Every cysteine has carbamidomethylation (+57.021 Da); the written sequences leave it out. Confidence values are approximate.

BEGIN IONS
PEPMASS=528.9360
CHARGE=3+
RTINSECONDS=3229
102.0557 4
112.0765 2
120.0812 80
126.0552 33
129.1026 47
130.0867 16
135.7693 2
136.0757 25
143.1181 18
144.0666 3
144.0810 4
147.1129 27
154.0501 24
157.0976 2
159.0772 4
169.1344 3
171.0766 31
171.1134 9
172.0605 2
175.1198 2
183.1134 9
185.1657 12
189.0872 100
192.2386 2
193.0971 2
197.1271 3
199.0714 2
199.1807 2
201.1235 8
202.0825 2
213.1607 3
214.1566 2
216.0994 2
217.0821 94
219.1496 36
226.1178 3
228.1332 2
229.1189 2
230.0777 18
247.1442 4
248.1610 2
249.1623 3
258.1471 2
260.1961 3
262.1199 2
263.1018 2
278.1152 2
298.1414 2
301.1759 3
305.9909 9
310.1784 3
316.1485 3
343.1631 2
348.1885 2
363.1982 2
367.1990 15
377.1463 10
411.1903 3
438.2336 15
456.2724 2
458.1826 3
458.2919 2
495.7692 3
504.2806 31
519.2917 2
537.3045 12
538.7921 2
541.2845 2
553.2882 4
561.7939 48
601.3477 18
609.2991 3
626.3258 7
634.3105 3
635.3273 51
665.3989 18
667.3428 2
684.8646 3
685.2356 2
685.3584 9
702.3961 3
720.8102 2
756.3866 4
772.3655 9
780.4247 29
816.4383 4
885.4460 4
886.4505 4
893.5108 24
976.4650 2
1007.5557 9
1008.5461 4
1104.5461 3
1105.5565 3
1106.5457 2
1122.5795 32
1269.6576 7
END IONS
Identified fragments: [(102.0557, "imm E"), (120.0812, "imm F"), (129.1026, "y1-H2O+"), (130.0867, "y1-NH3+"), (136.0757, "imm Y"), (143.1181, "internal-VA-CO"), (147.1129, "y1+"), (171.1134, "internal-VA"), (189.0872, "a2+"), (199.0714, "b2-H2O+"), (201.1235, "internal-EV-CO"), (202.0825, "internal-N[+0.9840]N-CO"), (217.0821, "b2+"), (219.1496, "internal-VF-CO"), (228.1332, "internal-NL"), (229.1189, "internal-EV"), (230.0777, "internal-N[+0.9840]N"), (247.1442, "internal-VF"), (263.1018, "internal-FN[+0.9840]"), (298.1414, "b3-H2O+"), (310.1784, "y2+"), (316.1485, "b3+"), (343.1631, "internal-N[+0.9840]NL"), (367.1990, "y3+"), (377.1463, "internal-FN[+0.9840]N"), (438.2336, "y4+"), (495.7692, "y9-NH3++"), (504.2806, "y9++"), (537.3045, "y5+"), (561.7939, "y10++"), (626.3258, "y11-H2O++"), (635.3273, "y11++"), (665.3989, "y6+"), (684.8646, "y12++"), (780.4247, "y7+"), (893.5108, "y8+"), (1007.5557, "y9+"), (1105.5565, "y10-NH3+"), (1122.5795, "y10+"), (1269.6576, "y11+")]
Putative IDs: {"SEVFN[+0.9840]NLDKVAGYK": "near certain, 98%"}
Mods: deamidation on N5; Formula: C71H109N17O24; Error: +1.9 ppm; Cleavages seen: 12 of 13; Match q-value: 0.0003; Source protein: Nitroreductase-family protein (CD630_11250, Q18AY4); Location: 53-66

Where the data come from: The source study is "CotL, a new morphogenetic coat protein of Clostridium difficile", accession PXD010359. Sample species: Clostridioides difficile 630. Sample details: strain: 630; material: spores; extract: total spore proteins, urea 8 M. The digestion used trypsin. Spectra were acquired by HCD fragmentation; the instrument was Q Exactive HF.